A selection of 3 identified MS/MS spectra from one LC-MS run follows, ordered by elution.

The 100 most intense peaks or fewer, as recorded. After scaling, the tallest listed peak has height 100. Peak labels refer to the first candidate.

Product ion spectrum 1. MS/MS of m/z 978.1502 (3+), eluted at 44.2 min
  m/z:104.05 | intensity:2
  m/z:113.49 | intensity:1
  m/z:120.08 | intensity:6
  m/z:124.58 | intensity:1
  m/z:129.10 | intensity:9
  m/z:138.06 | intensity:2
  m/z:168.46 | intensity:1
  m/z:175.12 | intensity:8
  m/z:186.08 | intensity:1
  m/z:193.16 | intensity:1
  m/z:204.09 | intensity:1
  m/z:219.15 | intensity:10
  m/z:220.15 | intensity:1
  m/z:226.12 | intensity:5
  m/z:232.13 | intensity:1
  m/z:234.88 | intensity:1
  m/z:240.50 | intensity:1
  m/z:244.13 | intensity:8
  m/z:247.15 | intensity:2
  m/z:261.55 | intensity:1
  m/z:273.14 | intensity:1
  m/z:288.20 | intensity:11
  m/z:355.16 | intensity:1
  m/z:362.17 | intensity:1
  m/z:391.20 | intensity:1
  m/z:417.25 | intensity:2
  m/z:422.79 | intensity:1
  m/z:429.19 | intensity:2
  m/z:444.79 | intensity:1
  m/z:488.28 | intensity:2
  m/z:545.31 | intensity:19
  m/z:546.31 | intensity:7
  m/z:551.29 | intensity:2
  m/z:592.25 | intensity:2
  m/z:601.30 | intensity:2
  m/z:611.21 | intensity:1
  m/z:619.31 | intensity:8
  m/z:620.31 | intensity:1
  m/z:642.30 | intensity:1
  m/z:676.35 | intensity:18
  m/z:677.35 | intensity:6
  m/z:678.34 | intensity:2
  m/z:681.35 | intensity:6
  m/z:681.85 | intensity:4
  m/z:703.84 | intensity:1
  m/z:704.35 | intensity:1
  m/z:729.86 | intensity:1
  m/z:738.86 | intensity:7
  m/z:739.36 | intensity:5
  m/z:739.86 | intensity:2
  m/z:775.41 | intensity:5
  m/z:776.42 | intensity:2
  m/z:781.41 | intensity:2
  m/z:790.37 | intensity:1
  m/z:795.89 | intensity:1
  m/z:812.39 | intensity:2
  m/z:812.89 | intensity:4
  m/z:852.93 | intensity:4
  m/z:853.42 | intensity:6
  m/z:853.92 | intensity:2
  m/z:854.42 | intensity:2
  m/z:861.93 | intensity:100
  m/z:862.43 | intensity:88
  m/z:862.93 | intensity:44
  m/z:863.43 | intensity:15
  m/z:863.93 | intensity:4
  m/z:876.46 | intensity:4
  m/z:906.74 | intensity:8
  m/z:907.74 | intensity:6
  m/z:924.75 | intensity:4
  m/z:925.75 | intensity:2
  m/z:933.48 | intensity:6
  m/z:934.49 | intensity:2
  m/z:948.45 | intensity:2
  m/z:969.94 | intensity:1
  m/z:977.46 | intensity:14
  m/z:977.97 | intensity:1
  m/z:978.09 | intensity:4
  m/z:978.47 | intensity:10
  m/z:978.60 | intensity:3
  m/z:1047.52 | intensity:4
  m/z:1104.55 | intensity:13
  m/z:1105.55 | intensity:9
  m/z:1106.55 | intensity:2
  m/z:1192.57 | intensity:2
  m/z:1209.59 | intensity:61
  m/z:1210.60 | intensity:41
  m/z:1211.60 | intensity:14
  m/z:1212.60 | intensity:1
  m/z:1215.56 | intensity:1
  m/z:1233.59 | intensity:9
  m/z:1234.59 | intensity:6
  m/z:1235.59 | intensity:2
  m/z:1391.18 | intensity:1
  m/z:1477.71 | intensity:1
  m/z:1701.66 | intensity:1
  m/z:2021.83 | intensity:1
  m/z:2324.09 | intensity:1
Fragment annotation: 175.12 y1 +R, 288.20 y2 +L, 417.25 y3 +E, 488.28 y4 +A, 545.31 y5 +G, 676.35 y6 +M, 775.41 y7 +V, 876.46 y8 +T, 933.48 y9 +G, 1047.52 y10 +N, 1104.55 y11 +G, 1233.59 y12 +E, 681.35 y13++ +K, 738.86 y14++ +D, 812.39 y15++ +F, 861.93 y16++ +V, 729.86 y14-H2O++, 852.93 y16-H2O++, 853.42 y16-NH3++, 1192.57 b10-H2O, 219.15 int(FV-CO), 244.13 int(DK), 247.15 int(FV), 362.17 int(DFV), 391.20 int(FDK), 104.05 Imm-M, 120.08 Imm-F, 220.15 int(FV-CO) isotope, 546.31 y5 isotope, 677.35 y6 isotope, 681.85 y13++ isotope, 739.36 y14++ isotope, 739.86 y14++ 2nd isotope, 776.42 y7 isotope, 853.92 y16-NH3++ isotope, 854.42 y16-NH3++ 2nd isotope, 862.43 y16++ isotope, 862.93 y16++ 2nd isotope, 863.43 y16++ 3rd isotope, 934.49 y9 isotope, 1105.55 y11 isotope, 1106.55 y11 2nd isotope, 1234.59 y12 isotope, 1235.59 y12 2nd isotope
Ranking:
#1 TYEDFVEGLRVFDKEGNGTVMGAELR (good, 90%)

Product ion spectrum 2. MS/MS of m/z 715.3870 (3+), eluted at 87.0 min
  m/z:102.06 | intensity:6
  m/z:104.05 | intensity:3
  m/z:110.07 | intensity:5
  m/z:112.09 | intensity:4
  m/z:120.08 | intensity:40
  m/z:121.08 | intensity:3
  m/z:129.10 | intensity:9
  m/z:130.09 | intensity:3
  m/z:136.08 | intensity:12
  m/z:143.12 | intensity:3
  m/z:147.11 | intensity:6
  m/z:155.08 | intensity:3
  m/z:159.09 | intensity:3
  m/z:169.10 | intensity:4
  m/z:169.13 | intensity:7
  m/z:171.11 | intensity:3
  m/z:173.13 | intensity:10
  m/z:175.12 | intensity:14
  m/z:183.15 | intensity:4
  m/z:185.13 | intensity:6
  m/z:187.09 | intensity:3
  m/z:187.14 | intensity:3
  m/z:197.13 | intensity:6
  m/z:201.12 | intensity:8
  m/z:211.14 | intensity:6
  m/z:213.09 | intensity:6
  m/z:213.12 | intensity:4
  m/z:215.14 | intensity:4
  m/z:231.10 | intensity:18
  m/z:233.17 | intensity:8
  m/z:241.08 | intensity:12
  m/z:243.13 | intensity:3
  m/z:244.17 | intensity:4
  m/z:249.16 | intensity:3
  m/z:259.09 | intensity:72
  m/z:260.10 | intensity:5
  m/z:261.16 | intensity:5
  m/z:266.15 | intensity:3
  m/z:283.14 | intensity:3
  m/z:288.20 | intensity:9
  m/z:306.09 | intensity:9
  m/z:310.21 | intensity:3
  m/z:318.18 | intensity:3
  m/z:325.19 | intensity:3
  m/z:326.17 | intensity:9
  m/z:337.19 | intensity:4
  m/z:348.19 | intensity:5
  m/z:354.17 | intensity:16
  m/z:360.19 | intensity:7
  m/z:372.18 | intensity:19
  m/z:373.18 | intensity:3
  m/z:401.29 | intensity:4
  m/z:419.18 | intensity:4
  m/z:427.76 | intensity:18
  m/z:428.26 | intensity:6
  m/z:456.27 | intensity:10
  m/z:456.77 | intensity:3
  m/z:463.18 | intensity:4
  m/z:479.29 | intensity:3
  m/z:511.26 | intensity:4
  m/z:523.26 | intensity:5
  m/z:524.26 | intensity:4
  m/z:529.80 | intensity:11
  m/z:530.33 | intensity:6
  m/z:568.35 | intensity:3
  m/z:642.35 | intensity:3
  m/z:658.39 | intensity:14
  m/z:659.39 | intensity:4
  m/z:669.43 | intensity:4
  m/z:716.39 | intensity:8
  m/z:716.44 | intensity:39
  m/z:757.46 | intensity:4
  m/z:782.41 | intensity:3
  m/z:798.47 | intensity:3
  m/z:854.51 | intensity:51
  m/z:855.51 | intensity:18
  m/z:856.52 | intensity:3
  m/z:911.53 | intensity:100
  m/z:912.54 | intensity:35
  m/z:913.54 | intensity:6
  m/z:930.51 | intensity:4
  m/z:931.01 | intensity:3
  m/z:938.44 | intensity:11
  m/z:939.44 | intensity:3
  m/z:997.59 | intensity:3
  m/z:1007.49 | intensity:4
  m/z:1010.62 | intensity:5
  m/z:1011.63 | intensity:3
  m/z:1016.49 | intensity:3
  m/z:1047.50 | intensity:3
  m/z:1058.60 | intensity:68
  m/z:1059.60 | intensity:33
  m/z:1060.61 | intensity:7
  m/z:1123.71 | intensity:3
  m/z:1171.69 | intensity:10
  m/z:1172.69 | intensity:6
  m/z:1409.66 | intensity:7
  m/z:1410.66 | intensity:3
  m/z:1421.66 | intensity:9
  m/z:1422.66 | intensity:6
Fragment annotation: 175.12 y1 +R, 288.20 y2 +L, 401.29 y3 +I, 530.33 y4 +E, 658.39 y5 +Q, 757.46 y6 +V, 854.51 y7 +P, 427.76 y7++, 911.53 y8 +G, 456.27 y8++, 1058.60 y9 +F, 529.80 y9++, 1171.69 y10 +I, 642.35 y11-NH3++, 155.08 int(GP), 169.13 int(PV-CO), 185.13 int(IA), 197.13 int(PV), 215.14 int(EI-CO), 231.10 int(EE-CO), 233.17 int(IF-CO), 241.08 int(EE-H2O), 243.13 int(EI), 259.09 int(EE), 261.16 int(IF), 318.18 int(IFG), 325.19 int(PVQ), 354.17 int(EEI-H2O), 372.18 int(EEI), 102.06 Imm-E, 104.05 Imm-M, 112.09 Imm-R-NH3, 120.08 Imm-F, 121.08 Imm-F isotope, 260.10 int(EE) isotope, 373.18 int(EEI) isotope, 428.26 y7++ isotope, 456.77 y8++ isotope, 659.39 y5 isotope, 855.51 y7 isotope, 856.52 y7 2nd isotope, 912.54 y8 isotope, 913.54 y8 2nd isotope, 1059.60 y9 isotope, 1060.61 y9 2nd isotope, 1172.69 y10 isotope
Ranking:
#1 DMRIAKEEIFGPVQEILR (firm, 99%)

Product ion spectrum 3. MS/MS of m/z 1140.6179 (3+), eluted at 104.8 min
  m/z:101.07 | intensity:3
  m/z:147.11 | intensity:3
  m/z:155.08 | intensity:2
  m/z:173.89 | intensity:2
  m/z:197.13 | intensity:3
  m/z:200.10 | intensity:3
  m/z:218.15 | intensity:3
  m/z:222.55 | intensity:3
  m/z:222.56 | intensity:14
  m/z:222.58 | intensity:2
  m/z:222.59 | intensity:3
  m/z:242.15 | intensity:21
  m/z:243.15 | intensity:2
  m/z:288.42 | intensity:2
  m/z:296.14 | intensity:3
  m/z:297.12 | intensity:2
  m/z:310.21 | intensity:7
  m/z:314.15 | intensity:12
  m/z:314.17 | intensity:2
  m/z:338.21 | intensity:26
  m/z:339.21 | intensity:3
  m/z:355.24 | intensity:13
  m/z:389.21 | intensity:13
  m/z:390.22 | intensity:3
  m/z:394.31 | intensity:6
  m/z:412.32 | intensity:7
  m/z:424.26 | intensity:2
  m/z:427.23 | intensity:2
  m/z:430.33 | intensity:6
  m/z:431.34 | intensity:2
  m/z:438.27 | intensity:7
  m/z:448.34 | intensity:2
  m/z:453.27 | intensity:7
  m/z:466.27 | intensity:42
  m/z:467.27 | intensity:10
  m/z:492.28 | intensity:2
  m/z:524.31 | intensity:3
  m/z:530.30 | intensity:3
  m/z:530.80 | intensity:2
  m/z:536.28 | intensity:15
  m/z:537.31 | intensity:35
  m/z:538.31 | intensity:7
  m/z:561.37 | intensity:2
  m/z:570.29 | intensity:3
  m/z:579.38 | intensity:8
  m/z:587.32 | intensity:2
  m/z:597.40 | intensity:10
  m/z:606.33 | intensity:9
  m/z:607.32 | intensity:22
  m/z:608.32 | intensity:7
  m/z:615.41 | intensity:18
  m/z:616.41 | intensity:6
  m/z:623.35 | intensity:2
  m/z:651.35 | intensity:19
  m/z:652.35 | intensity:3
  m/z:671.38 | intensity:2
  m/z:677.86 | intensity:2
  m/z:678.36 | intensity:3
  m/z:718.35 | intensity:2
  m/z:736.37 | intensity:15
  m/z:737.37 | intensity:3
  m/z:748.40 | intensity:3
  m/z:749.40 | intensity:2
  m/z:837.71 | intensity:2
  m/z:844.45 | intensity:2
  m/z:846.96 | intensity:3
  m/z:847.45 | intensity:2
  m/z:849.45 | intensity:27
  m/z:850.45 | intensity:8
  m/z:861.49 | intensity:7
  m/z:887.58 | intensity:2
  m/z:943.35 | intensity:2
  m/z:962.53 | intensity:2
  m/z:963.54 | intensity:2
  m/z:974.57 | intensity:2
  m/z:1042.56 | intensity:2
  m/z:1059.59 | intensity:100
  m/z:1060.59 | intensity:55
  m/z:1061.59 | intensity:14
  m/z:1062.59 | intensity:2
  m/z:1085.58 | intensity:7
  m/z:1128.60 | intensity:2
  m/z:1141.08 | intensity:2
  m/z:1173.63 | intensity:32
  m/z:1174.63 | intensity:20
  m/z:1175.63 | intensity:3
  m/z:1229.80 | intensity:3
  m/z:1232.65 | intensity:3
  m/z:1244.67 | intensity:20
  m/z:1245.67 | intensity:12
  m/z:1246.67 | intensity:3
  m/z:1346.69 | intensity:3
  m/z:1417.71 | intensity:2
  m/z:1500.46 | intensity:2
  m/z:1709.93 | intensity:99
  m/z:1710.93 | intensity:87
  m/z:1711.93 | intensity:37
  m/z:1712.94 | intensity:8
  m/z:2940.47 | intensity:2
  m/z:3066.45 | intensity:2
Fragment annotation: 147.11 y1 +K, 218.15 y2 +A, 389.21 y4 +GN, 536.28 y5 +F, 607.32 y6 +A, 736.37 y7 +E, 849.45 y8 +L, 962.53 y9 +L, 1059.59 y10 +P, 530.30 y10++, 1173.63 y11 +N, 587.32 y11++, 846.96 b16++, 718.35 y7-H2O, 1042.56 y10-NH3, 242.15 int(LQ), 314.17 int(LEA), 355.24 int(ILQ), 438.27 int(NPLL), 453.27 int(PLLE), 524.31 int(PLLEA), 671.38 int(PLLEAF), 101.07 Imm-Q, 243.15 int(LQ) isotope, 390.22 y4 isotope, 530.80 y10++ isotope, 608.32 y6 isotope, 737.37 y7 isotope, 850.45 y8 isotope, 963.54 y9 isotope, 1060.59 y10 isotope, 1061.59 y10 2nd isotope, 1062.59 y10 3rd isotope, 1174.63 y11 isotope, 1175.63 y11 2nd isotope
Ranking:
#1 (carb)-ISKVSGGGEKVQHVKDIILQSNPLLEAFGNAK (good, 90%)

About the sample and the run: The material is from Homo sapiens. Experimental condition: material: kidney tissue; method: LC-MS/MS, Q Exactive HF. How were the ions fragmented? By HCD.